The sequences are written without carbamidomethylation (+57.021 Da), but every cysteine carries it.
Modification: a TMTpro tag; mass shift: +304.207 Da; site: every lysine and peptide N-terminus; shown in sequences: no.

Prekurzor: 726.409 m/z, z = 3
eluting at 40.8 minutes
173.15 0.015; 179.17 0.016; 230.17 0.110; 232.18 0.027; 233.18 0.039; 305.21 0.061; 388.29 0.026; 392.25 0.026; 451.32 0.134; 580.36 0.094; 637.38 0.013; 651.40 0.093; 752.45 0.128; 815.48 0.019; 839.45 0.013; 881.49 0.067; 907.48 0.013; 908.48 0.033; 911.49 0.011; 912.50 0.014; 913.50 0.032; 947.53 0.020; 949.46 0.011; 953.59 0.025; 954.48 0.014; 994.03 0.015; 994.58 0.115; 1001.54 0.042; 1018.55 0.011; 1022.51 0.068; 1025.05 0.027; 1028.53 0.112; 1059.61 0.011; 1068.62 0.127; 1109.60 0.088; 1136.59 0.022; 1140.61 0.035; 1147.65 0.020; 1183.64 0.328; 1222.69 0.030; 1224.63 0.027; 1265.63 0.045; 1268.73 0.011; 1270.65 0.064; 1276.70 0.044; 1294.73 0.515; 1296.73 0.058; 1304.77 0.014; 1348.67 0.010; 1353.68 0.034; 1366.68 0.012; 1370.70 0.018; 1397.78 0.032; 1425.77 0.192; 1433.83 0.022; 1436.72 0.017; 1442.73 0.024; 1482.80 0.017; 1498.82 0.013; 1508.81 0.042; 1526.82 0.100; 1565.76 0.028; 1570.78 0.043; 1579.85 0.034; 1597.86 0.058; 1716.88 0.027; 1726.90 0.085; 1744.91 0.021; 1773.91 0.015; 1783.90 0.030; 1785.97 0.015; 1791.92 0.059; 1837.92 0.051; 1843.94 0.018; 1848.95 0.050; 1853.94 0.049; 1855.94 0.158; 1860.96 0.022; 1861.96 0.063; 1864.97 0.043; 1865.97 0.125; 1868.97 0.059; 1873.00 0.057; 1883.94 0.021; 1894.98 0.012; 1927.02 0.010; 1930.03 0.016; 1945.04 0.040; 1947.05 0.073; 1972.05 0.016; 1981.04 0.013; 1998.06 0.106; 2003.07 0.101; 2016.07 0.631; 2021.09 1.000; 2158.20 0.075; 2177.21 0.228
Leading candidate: SKEDDLETAEK
P(correct): 0.99
Modifications: only the fixed ones; Chemical formula: C75[13C]21H160N16[15N]6O33; Share of listed intensity explained: 32%; Backbone bonds with an ion: 10 of 10; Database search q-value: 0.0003; Protein: A-kinase anchor protein 12 (Akap12, Q5QD51); Precursor neutral mass: 2176.205 Da; Order not shown by the fragments: none
Marked peaks:
1183.64	b5
2177.21	precursor
1425.77	b7
451.32	y1
752.45	y4
1068.62	b4
994.58	y6
1526.82	b8
580.36	y2
651.40	y3
1109.60	y7
1726.90	b10
881.49	y5
305.21	whole tag
1296.73	b6
1597.86	b9
1508.81	b8-18
1353.68	y9
1579.85	b9-18
1397.78	a7
1224.63	y8
392.25	b1
953.59	b3
1785.97	y10
1498.82	a8
1268.73	a6

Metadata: The sample was sourced from Rattus norvegicus. Enzyme used for proteolysis: trypsin. Mass spectrometer: Q Exactive HF.